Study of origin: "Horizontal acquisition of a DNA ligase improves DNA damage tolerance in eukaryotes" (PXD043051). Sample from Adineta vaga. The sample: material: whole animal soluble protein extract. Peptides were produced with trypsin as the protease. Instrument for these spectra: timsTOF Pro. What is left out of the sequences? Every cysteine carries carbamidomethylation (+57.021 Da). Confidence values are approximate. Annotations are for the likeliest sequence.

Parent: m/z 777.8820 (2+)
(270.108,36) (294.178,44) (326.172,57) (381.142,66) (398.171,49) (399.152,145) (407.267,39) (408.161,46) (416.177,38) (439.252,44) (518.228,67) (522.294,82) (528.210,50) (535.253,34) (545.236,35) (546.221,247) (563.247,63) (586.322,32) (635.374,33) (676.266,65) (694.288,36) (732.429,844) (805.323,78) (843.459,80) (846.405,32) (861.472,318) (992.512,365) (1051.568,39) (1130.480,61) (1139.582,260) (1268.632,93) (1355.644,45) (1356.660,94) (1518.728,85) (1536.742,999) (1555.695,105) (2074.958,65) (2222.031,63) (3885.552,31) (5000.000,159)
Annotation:
- 270.108: b3-NH3
- 294.178: y2
- 326.172: int. PLD
- 398.171: b4-H2O
- 399.152: b4-NH3
- 407.267: y3
- 408.161: int. EFM
- 416.177: b4
- 439.252: int. PLDL
- 522.294: y4
- 535.253: a5
- 545.236: b5-H2O
- 546.221: b5-NH3
- 563.247: b5
- 586.322: int. PLDLF
- 635.374: y5
- 694.288: b6
- 732.429: y6
- 805.323: b7-H2O
- 843.459: y7-H2O
- 861.472: y7
- 992.512: y8
- 1130.480: b10-H2O
- 1139.582: y9
- 1268.632: y10
- 1355.644: y11
Sequences that fit: {"QASEFMEPLDLFK": "firm"}
Modifications: none; Elemental formula: C71H107N15O22S; Monoisotopic mass: 1553.7436 Da; Precursor error: +3.8 ppm; Intensity explained: 62%; Residues the ladder does not order: Q1-A2, F12-K13